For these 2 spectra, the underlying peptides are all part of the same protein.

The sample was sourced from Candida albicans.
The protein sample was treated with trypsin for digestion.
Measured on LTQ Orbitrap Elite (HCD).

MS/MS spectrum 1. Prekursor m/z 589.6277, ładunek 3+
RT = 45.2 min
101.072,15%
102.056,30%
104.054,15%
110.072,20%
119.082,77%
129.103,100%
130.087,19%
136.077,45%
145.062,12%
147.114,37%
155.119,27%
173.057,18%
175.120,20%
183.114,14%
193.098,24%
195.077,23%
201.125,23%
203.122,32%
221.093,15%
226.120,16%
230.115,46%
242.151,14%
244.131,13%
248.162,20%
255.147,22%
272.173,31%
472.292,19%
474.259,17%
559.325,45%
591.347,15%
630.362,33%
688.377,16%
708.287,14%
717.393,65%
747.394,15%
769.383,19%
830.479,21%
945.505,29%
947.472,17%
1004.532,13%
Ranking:
- TQGYEDKDISASTVPR (99%)
Peak labels: 717.393 is y7, 230.115 is b2, 559.325 is y5, 136.077 is Y immonium, 630.362 is y6, 272.173 is y2, 102.056 is E immonium, 945.505 is y9, 255.147 is y2-17, 830.479 is y8, 175.120 is y1, 769.383 is y14^2+, 472.292 is y4, 101.072 is Q immonium

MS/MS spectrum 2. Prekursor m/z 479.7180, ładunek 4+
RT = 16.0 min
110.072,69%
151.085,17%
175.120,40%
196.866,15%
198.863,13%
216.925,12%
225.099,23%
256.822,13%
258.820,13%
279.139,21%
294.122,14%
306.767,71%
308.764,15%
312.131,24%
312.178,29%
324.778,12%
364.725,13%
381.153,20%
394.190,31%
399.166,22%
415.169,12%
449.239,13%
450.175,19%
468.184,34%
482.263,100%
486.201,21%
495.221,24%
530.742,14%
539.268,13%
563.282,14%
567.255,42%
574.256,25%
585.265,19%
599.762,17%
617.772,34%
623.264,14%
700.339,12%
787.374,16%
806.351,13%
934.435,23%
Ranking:
- SSHSSVPSSASDSHNHHR (99%)
Peak labels: 110.072 is H immonium, 567.255 is b6-18, 175.120 is y1, 468.184 is b5-18, 617.772 is y11^2+, 394.190 is y6^2+, 312.178 is y2, 574.256 is y10^2+, 495.221 is y8^2+, 312.131 is b3, 225.099 is int SH, 399.166 is b4, 486.201 is b5, 381.153 is b4-18, 585.265 is b6, 787.374 is y6, 563.282 is y4, 294.122 is b3-18, 530.742 is y9^2+, 449.239 is y3, 700.339 is y5

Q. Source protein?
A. Uncharacterized protein (CAALFM_C111200WA, A0A1D8PF42).